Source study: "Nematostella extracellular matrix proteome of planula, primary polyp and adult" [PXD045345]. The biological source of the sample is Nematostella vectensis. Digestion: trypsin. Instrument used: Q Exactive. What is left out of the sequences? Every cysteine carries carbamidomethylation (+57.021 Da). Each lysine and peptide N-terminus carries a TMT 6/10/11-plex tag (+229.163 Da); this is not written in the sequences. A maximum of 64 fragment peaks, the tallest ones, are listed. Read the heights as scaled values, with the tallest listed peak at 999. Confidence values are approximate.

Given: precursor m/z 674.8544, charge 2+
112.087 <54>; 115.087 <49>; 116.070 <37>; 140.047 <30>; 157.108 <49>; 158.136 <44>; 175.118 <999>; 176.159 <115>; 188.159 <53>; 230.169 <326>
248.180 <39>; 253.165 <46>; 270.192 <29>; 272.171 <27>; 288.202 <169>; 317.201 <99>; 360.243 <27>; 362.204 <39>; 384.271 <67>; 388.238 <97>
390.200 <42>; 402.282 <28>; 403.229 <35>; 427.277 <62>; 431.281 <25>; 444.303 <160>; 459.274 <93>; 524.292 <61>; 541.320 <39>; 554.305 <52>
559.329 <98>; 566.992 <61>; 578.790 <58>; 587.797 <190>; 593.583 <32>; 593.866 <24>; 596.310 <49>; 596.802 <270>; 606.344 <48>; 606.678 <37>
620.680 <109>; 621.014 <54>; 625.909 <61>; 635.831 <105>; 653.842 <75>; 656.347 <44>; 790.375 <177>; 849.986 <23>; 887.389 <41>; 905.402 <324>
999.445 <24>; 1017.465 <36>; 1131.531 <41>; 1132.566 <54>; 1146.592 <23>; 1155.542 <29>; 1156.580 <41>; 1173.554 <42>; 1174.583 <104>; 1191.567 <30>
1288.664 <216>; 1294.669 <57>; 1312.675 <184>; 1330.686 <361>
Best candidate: SAATDDDLRR - very likely, 95%
PTMs: only the fixed ones; Bond coverage: 6 of 9; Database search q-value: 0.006; Protein's organism: Nematostella vectensis; Residues whose order the peaks leave open: T4-D6, L8-R9
Peak assignments:
112.087 <54> "immonium R-NH3"; 115.087 <49> "n/a"; 116.070 <37> "n/a"; 140.047 <30> "n/a"; 157.108 <49> "y1-H2O+"; 158.136 <44> "n/a"; 175.118 <999> "y1+"; 176.159 <115> "n/a"; 188.159 <53> "n/a"; 230.169 <326> "whole tag"
248.180 <39> "n/a"; 253.165 <46> "n/a"; 270.192 <29> "int LR"; 272.171 <27> "n/a"; 288.202 <169> "n/a"; 317.201 <99> "b1+"; 360.243 <27> "a2+"; 362.204 <39> "n/a"; 384.271 <67> "n/a"; 388.238 <97> "b2+"
390.200 <42> "n/a"; 402.282 <28> "n/a"; 403.229 <35> "n/a"; 427.277 <62> "y3-NH3+"; 431.281 <25> "a3+"; 444.303 <160> "y3+"; 459.274 <93> "b3+"; 524.292 <61> "n/a"; 541.320 <39> "y4-H2O+"; 554.305 <52> "n/a"
559.329 <98> "y4+"; 566.992 <61> "n/a"; 578.790 <58> "b9-H2O++"; 587.797 <190> "b9++"; 593.583 <32> "n/a"; 593.866 <24> "n/a"; 596.310 <49> "n/a"; 596.802 <270> "n/a"; 606.344 <48> "n/a"; 606.678 <37> "n/a"
620.680 <109> "n/a"; 621.014 <54> "n/a"; 625.909 <61> "n/a"; 635.831 <105> "n/a"; 653.842 <75> "n/a"; 656.347 <44> "y5-H2O+"; 790.375 <177> "b6+"; 849.986 <23> "n/a"; 887.389 <41> "b7-H2O+"; 905.402 <324> "b7+"
999.445 <24> "n/a"; 1017.465 <36> "n/a"; 1131.531 <41> "n/a"; 1132.566 <54> "n/a"; 1146.592 <23> "a9+"; 1155.542 <29> "n/a"; 1156.580 <41> "b9-H2O+"; 1173.554 <42> "n/a"; 1174.583 <104> "b9+"; 1191.567 <30> "n/a"
1288.664 <216> "n/a"; 1294.669 <57> "n/a"; 1312.675 <184> "n/a"; 1330.686 <361> "n/a"